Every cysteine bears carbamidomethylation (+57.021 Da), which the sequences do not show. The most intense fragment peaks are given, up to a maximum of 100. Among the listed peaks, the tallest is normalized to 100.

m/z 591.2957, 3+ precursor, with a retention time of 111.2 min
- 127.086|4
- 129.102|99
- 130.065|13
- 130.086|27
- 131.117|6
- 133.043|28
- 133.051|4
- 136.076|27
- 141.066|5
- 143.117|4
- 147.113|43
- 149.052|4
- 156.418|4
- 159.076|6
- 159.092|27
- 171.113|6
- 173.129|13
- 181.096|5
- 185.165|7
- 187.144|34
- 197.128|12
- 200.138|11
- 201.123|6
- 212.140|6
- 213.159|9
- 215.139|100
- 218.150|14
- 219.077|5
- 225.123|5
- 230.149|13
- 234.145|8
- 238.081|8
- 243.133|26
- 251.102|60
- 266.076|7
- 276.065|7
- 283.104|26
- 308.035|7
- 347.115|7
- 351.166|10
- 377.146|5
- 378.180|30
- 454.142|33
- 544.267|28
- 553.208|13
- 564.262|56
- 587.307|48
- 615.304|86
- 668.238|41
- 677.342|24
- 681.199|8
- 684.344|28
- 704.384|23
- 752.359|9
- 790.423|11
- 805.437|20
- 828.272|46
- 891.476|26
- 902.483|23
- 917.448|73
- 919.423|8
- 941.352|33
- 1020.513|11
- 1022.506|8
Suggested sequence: RLCNAHETLIWCAK [0.99]
Modified residues: only the fixed ones
Formula: C76H122N24O21S2
Theoretical neutral mass: 1770.8658 Da
Precursor mass error: -0.3 ppm
Bond coverage: 10 of 13
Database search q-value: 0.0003
Ion assignments: 127.086 [b2-NH3^2], 129.102 [y1-H2O], 130.086 [y1-NH3], 133.043 [immonium C(cam)], 147.113 [y1], 159.092 [immonium W], 200.138 [y2-H2O], 201.123 [y2-NH3], 218.150 [y2], 378.180 [y3], 544.267 [b4], 564.262 [y4], 587.307 [a5], 615.304 [b5], 677.342 [y5], 752.359 [b6], 790.423 [y6], 891.476 [y7], 1020.513 [y8]

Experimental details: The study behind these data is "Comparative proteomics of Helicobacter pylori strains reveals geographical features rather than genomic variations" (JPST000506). Protein cleavage by trypsin.